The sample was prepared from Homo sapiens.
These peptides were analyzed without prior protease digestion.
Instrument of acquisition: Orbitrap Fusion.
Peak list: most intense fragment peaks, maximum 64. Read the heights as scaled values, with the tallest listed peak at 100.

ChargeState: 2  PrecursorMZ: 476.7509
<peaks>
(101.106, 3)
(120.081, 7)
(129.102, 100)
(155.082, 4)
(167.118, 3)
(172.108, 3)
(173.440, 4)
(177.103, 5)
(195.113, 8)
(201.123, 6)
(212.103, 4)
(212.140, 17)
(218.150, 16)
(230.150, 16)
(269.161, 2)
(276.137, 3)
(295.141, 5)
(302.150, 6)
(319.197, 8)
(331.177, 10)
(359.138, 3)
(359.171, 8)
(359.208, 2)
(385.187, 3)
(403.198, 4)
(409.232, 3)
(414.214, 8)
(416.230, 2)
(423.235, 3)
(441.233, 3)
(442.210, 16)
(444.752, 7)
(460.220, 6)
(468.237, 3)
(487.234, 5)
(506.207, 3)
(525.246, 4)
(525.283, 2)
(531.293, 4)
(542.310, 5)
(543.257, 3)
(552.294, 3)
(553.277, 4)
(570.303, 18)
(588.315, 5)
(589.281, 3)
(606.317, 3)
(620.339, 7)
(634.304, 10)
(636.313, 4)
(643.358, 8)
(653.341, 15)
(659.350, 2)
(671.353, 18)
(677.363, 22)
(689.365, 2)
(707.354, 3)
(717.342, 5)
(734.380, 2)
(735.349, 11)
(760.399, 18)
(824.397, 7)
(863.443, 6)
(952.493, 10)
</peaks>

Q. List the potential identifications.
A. {"KM[Oxidation]GPGFTKA": "99%"}

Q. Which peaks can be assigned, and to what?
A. 101.106 is a1 | 120.081 is Imm-F | 201.123 is y2-NH3 | 212.103 is int. GPG | 212.140 is b2-CH4SO | 218.150 is y2 | 269.161 is b3-CH4SO | 276.137 is b2 | 302.150 is int. PGF | 319.197 is y3 | 359.138 is int. M[Oxidation]GPG | 359.171 is b7-H2O++ | 403.198 is int. PGFT | 423.235 is b5-CH4SO | 444.752 is parent-CH4SO++ | 468.237 is parent-NH3++ | 487.234 is b5 | 531.293 is int. PGFTK | 570.303 is b6-CH4SO | 620.339 is y6 | 634.304 is b6 | 659.350 is y7-H2O | 671.353 is b7-CH4SO | 677.363 is y7 | 707.354 is a7 | 717.342 is b7-H2O | 735.349 is b7 | 760.399 is y8-CH4SO | 824.397 is y8 | 863.443 is b8 | 952.493 is parent

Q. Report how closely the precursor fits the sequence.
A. The error is +2.6 ppm, given a calculated m/z of 476.7497.